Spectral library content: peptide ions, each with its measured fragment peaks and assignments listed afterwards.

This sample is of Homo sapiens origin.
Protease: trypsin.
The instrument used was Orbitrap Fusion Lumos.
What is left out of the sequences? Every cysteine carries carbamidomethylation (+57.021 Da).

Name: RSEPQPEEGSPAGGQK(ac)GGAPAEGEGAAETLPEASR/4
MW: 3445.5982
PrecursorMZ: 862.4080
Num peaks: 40
129.102 7
175.119 8 y1
226.119 7 int. PQ
272.171 11
280.145 10 y5^2
298.140 14 int. PAE
333.188 8 y3
559.284 100 y5
598.295 36 b5
655.316 11
672.368 21 y6
731.301 21
731.804 67
766.386 7
773.416 40 y7
805.334 10
824.391 7 b7
839.394 15 b16^2
902.458 39 y8
914.426 6
928.485 8
929.476 18
931.934 16 b19^2
953.434 9 b8
972.180 6
973.498 31 y9
1079.484 8 b10-18
1080.495 12 b22^2
1097.486 32 b10
1101.551 16 y11
1174.548 7
1202.058 7 b25^2
1202.545 7
1237.577 7 b26^2
1265.580 12 b12
1322.600 6 b13
1379.619 9 b14
1507.681 11 b15
1524.708 7
1862.872 9 b19
How sure: 85%